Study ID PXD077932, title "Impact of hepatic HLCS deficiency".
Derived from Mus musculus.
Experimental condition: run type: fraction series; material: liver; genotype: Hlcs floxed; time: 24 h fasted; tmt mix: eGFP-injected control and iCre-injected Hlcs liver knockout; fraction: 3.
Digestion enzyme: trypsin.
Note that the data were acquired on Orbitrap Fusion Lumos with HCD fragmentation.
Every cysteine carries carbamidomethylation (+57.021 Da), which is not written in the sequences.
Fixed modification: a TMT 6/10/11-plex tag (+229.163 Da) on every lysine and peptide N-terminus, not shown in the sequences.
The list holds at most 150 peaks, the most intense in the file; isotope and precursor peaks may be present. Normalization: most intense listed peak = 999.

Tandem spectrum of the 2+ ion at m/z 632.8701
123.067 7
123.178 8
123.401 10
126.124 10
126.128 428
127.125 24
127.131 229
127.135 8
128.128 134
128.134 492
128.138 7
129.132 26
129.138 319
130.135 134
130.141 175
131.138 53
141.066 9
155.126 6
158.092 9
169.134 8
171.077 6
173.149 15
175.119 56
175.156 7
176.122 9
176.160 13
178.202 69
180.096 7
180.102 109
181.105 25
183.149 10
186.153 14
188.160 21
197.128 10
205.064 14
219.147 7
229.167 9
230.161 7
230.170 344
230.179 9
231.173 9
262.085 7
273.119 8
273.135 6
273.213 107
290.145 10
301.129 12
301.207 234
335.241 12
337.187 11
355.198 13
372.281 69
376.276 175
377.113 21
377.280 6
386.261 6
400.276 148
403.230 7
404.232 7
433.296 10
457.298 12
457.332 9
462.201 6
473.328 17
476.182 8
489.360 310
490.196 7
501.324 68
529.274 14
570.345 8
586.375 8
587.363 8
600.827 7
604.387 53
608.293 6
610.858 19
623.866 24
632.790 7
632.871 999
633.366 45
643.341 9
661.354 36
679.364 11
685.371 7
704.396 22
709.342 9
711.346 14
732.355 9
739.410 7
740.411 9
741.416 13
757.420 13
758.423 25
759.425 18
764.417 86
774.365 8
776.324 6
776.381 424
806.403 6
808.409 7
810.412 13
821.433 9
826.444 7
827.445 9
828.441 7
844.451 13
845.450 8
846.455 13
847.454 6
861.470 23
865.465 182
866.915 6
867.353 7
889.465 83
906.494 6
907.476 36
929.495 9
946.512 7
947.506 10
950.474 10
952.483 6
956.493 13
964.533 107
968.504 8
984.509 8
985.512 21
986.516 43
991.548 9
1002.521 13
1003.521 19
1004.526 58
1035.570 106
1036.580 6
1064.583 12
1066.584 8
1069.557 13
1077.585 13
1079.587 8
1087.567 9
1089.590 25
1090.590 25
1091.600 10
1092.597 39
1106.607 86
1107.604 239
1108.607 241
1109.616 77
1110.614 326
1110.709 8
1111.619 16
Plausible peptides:
1. AVTCDIK (confidence 0.99)
PTMs: only the fixed ones
Chemical formula: C49[13C]8H99N11[15N]2O16S
Calculated mass: 1263.7263 Da
Precursor mass error: -0.5 ppm
Matched intensity: 70%
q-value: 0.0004
Measured neutral mass: 1263.726 Da
Order not shown by the fragments: none
Ions assigned:
  126.124 reporter
  126.128 reporter
  127.125 reporter
  127.131 reporter
  127.135 reporter
  128.128 reporter
  128.134 reporter
  128.138 reporter
  129.132 reporter
  129.138 reporter
  130.135 reporter
  130.141 reporter
  131.138 reporter
  230.170 cleaved tag
  231.173 cleaved tag M+1
  262.085 int. TC
  273.213 a1
  301.207 b1
  372.281 a2
  376.276 y1
  377.113 int. TCD
  377.280 y1 M+1
  400.276 b2
  473.328 a3
  476.182 int. VTCD
  489.360 y2
  490.196 int. TCDI
  501.324 b3
  586.375 y3-H2O
  587.363 y3-NH3
  604.387 y3
  623.866 parent-H2O 2+
  632.871 parent 2+
  633.366 parent 2+ M+1
  643.341 b4-H2O
  661.354 b4
  764.417 y4
  776.381 b5
  861.470 a6
  865.465 y5
  889.465 b6
  947.506 y6-NH3
  964.533 y6